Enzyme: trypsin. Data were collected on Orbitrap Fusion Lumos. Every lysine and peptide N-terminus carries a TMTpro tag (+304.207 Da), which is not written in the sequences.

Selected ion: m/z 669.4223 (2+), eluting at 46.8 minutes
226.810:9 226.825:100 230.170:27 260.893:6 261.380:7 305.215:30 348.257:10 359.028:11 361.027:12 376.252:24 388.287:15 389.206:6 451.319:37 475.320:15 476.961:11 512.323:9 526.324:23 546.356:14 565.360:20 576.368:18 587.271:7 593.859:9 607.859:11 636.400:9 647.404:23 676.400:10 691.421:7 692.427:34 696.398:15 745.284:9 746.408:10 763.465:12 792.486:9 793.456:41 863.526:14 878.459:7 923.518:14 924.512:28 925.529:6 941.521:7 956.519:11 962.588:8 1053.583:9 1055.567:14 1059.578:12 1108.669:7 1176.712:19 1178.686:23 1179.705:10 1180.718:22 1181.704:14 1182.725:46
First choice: AVAGVANK [confident, 99%]
Mods: only the fixed ones
Mass error: -1.7 ppm
Share of listed intensity explained: 21%
Bond coverage: 6 of 7
Precursor neutral mass: 1336.830 Da
Residues whose order the peaks leave open: G4-V5
Fragment ions: y1 = 451.319; cleaved tag = 305.215; b1 = 376.252; y2 = 565.360; b2 = 475.320; y6 = 863.526; b3 = 546.356; a1 = 348.257; y3 = 636.400; y5 = 792.486; y7 = 962.588
Looks chimeric with: ASLAPGSK (2+), giving b3 = 576.368; b4 = 647.404; y4 = 692.427; y5 = 763.465